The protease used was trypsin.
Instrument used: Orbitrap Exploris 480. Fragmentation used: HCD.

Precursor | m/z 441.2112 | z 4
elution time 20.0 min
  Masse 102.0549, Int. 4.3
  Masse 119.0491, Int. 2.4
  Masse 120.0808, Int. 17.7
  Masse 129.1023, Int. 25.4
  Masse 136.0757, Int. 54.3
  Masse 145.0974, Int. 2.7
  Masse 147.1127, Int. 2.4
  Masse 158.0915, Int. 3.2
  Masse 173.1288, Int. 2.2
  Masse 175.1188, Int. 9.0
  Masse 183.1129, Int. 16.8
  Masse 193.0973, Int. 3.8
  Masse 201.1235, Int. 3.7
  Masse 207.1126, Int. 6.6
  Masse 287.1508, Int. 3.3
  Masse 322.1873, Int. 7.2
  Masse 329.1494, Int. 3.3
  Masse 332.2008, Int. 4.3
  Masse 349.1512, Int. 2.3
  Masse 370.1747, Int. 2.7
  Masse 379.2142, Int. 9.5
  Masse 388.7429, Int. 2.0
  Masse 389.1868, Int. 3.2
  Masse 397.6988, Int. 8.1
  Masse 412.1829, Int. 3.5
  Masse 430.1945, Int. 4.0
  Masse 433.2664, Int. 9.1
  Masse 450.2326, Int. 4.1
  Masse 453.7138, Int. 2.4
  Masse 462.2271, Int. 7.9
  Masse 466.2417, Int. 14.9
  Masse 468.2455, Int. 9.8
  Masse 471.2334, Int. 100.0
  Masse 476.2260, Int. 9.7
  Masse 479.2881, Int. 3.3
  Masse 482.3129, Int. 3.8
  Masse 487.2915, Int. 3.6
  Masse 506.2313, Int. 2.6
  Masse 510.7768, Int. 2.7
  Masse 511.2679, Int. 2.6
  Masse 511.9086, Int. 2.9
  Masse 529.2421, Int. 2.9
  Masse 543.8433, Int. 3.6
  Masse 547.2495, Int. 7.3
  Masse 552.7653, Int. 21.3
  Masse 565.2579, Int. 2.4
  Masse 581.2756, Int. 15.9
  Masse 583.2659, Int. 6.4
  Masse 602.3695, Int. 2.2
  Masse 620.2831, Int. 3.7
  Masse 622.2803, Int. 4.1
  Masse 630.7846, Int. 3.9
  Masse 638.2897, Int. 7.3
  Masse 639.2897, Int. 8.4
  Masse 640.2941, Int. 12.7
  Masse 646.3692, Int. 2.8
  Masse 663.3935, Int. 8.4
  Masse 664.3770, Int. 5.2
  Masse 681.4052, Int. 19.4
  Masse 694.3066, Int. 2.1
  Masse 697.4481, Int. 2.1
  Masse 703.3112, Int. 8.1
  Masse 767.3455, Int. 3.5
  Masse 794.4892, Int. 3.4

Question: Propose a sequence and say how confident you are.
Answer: EVKEDGYFRGDSGFR (confident, 99%)

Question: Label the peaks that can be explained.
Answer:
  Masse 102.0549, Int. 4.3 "a1"
  Masse 119.0491, Int. 2.4 "?"
  Masse 120.0808, Int. 17.7 "immonium F"
  Masse 129.1023, Int. 25.4 "?"
  Masse 136.0757, Int. 54.3 "immonium Y"
  Masse 145.0974, Int. 2.7 "?"
  Masse 147.1127, Int. 2.4 "?"
  Masse 158.0915, Int. 3.2 "y1-NH3"
  Masse 173.1288, Int. 2.2 "?"
  Masse 175.1188, Int. 9.0 "y1"
  Masse 183.1129, Int. 16.8 "?"
  Masse 193.0973, Int. 3.8 "?"
  Masse 201.1235, Int. 3.7 "a2"
  Masse 207.1126, Int. 6.6 "?"
  Masse 287.1508, Int. 3.3 "?"
  Masse 322.1873, Int. 7.2 "y2"
  Masse 329.1494, Int. 3.3 "?"
  Masse 332.2008, Int. 4.3 "?"
  Masse 349.1512, Int. 2.3 "?"
  Masse 370.1747, Int. 2.7 "?"
  Masse 379.2142, Int. 9.5 "?"
  Masse 388.7429, Int. 2.0 "?"
  Masse 389.1868, Int. 3.2 "y7-NH3(2+)"
  Masse 397.6988, Int. 8.1 "y7(2+)"
  Masse 412.1829, Int. 3.5 "?"
  Masse 430.1945, Int. 4.0 "int KEDG"
  Masse 433.2664, Int. 9.1 "?"
  Masse 450.2326, Int. 4.1 "?"
  Masse 453.7138, Int. 2.4 "?"
  Masse 462.2271, Int. 7.9 "y8-H2O(2+)"
  Masse 466.2417, Int. 14.9 "y4"
  Masse 468.2455, Int. 9.8 "b4-H2O"
  Masse 471.2334, Int. 100.0 "y8(2+)"
  Masse 476.2260, Int. 9.7 "int FRGD"
  Masse 479.2881, Int. 3.3 "?"
  Masse 482.3129, Int. 3.8 "?"
  Masse 487.2915, Int. 3.6 "?"
  Masse 506.2313, Int. 2.6 "?"
  Masse 510.7768, Int. 2.7 "?"
  Masse 511.2679, Int. 2.6 "?"
  Masse 511.9086, Int. 2.9 "y13(3+)"
  Masse 529.2421, Int. 2.9 "?"
  Masse 543.8433, Int. 3.6 "?"
  Masse 547.2495, Int. 7.3 "?"
  Masse 552.7653, Int. 21.3 "y9(2+)"
  Masse 565.2579, Int. 2.4 "?"
  Masse 581.2756, Int. 15.9 "?"
  Masse 583.2659, Int. 6.4 "?"
  Masse 602.3695, Int. 2.2 "?"
  Masse 620.2831, Int. 3.7 "y6-H2O"
  Masse 622.2803, Int. 4.1 "?"
  Masse 630.7846, Int. 3.9 "?"
  Masse 638.2897, Int. 7.3 "y6"
  Masse 639.2897, Int. 8.4 "?"
  Masse 640.2941, Int. 12.7 "b6-H2O"
  Masse 646.3692, Int. 2.8 "?"
  Masse 663.3935, Int. 8.4 "?"
  Masse 664.3770, Int. 5.2 "?"
  Masse 681.4052, Int. 19.4 "?"
  Masse 694.3066, Int. 2.1 "y12-H2O(2+)"
  Masse 697.4481, Int. 2.1 "?"
  Masse 703.3112, Int. 8.1 "y12(2+)"
  Masse 767.3455, Int. 3.5 "?"
  Masse 794.4892, Int. 3.4 "?"

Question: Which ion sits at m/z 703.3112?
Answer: The peak at m/z 703.3112 is the ion y12(2+), which here means the last 12 residues (EDGYFRGDSGFR), charge 2+.

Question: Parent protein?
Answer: Pseudouridine synthase (Amuc_0242, B2UMD6), residues 307 to 321.

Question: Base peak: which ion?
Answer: For m/z 471.2334, the assignment is y8(2+): the last 8 residues (FRGDSGFR), charge 2+.